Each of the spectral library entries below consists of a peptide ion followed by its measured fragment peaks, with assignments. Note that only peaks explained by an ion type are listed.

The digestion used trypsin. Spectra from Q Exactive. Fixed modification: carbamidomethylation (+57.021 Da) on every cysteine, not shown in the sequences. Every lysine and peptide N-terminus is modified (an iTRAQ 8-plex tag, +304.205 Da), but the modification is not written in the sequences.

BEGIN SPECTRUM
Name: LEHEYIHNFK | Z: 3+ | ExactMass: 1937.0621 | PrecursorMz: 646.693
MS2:
	110.072  100 immonium H
	305.208  17 cleaved tag
	342.700  28 b3(2+)
	407.221  36 b4(2+)
	418.291  7 b1
	425.245  19 y4(2+)
	451.313  31 y1
	488.754  16 b5(2+)
	547.336  28 b2
	598.381  20 y2
	813.435  20 b4
	976.498  15 b5
	1089.572  13 b6
END SPECTRUM
Certainty: confident, 99%

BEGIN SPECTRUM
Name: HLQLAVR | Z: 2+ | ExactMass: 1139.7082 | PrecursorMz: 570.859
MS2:
	110.071  85 immonium H
	158.092  18 y1-NH3
	175.119  100 y1
	257.161  13 y2-NH3
	345.225  14 y3
	398.749  23 b4(2+)
	414.272  28 a1
	434.266  14 b5(2+)
	442.266  55 b1
	555.350  18 b2
	586.365  32 y5
	683.410  17 b3
	699.448  77 y6
END SPECTRUM
Certainty: confident, 99%

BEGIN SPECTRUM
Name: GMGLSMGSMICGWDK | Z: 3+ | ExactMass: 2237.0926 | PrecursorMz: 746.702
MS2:
	104.053  100 immonium M
	133.043  24 immonium C(cam)
	159.092  50 immonium W
	218.060  19 internal-CG
	305.208  26 cleaved tag
	362.230  22 b1
	451.315  94 y1
	493.272  24 b2
	550.294  33 b3
	566.343  64 y2
	635.380  16 a4
	663.375  49 b4
	732.395  29 b5-H2O
	750.408  53 b5
	752.417  23 y3
	809.441  44 y4
	881.452  15 b6
	938.470  22 b7
	969.470  37 y5
	1007.491  51 b8-H2O
	1025.501  49 b8
	1138.533  14 b9-H2O
	1156.543  31 b9
END SPECTRUM
Certainty: confident, 99%

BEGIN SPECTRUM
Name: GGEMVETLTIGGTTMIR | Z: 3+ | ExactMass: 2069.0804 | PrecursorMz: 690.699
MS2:
	102.055  15 immonium E
	104.053  19 immonium M
	175.119  33 y1
	187.144  29 internal-TL-CO
	197.128  10 internal-TL-H2O
	215.139  12 internal-TL
	229.118  9 internal-VE
	271.176  8 y2-NH3
	305.209  6 cleaved tag
	362.233  7 b1
	548.294  52 b3
	651.339  9 a4
	678.358  29 y6
	679.336  74 b4
	717.365  6 y7-H2O
	735.380  100 y7
	750.405  7 a5
	778.403  44 b5
	848.463  30 y8
	907.443  40 b6
	949.511  32 y9
	990.484  24 b7-H2O
	1008.494  18 b7
	1204.615  13 b9-H2O
END SPECTRUM
Certainty: confident, 99%